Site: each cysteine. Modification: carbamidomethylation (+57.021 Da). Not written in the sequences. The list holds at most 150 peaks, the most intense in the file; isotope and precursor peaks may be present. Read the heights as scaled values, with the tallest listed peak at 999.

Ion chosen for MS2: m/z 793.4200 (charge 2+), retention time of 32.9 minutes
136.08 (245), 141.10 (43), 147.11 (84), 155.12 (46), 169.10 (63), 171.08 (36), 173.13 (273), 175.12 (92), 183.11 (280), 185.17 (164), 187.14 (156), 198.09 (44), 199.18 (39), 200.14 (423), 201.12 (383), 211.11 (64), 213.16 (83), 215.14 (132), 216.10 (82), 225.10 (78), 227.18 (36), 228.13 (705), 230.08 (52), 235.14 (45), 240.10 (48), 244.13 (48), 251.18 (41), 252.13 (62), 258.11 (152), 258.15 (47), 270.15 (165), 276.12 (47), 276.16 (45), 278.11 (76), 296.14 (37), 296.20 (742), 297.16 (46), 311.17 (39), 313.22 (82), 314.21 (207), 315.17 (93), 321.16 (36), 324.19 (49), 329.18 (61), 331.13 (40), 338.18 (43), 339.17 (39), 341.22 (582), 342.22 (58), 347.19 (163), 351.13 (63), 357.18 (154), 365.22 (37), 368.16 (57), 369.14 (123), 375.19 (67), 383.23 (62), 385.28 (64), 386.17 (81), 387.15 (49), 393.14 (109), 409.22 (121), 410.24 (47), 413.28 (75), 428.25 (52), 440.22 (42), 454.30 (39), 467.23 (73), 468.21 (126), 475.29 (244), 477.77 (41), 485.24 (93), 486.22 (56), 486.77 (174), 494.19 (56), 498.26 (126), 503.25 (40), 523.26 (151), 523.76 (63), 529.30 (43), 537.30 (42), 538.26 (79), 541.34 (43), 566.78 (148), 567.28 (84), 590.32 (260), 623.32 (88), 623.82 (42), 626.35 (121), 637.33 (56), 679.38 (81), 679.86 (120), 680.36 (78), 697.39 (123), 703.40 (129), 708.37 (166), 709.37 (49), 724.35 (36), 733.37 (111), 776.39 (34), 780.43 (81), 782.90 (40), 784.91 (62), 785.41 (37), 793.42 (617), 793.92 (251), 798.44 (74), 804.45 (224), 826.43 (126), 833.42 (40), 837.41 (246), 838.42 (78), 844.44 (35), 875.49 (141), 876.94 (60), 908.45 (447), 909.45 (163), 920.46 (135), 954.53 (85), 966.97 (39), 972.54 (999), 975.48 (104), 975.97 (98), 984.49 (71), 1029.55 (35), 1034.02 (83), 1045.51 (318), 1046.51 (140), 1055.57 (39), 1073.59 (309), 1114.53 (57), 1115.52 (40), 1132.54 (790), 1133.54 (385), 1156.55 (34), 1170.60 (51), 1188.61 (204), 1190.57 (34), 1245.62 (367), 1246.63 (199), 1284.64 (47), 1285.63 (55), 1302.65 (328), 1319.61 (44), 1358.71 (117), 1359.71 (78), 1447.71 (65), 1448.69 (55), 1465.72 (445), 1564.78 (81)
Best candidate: NLLISHAEAVEAYR, secure
PTMs: none | Molecular formula: C70H112N20O22 | Mass error: -0.4 ppm | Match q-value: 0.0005 | Residues the ladder does not order: N1-L2
Fragment matches: 136.08 -> imm(Y) | 175.12 -> y1 | 200.14 -> a2 | 211.11 -> b2-NH3 | 228.13 -> b2 | 296.14 -> internal SHA | 296.20 -> internal LIS-H2O | 313.22 -> a3 | 314.21 -> internal LIS | 321.16 -> y2-NH3 | 324.19 -> b3-NH3 | 338.18 -> y2 | 341.22 -> b3 | 342.22 -> b3 isotope | 409.22 -> y3 | 454.30 -> b4 | 523.26 -> y9^2+ | 523.76 -> y9^2+ isotope | 538.26 -> y4 | 541.34 -> b5 | 566.78 -> y10^2+ | 567.28 -> y10^2+ isotope | 623.32 -> y11^2+ | 623.82 -> y11^2+ isotope | 637.33 -> y5 | 679.86 -> y12^2+ | 680.36 -> y12^2+ isotope | 708.37 -> y6 | 709.37 -> y6 isotope | 784.91 -> p-NH3^2+ | 785.41 -> p-NH3^2+ isotope | 837.41 -> y7 | 838.42 -> y7 isotope | 908.45 -> y8 | 909.45 -> y8 isotope | 1045.51 -> y9 | 1046.51 -> y9 isotope | 1114.53 -> y10-H2O | 1115.52 -> y10-H2O isotope | 1132.54 -> y10 | 1133.54 -> y10 isotope | 1245.62 -> y11 | 1246.63 -> y11 isotope | 1358.71 -> y12 | 1359.71 -> y12 isotope

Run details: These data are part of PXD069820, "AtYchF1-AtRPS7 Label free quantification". The sample comes from Arabidopsis thaliana. The sample was digested using trypsin. Instrument and fragmentation method: Orbitrap Fusion Lumos, HCD.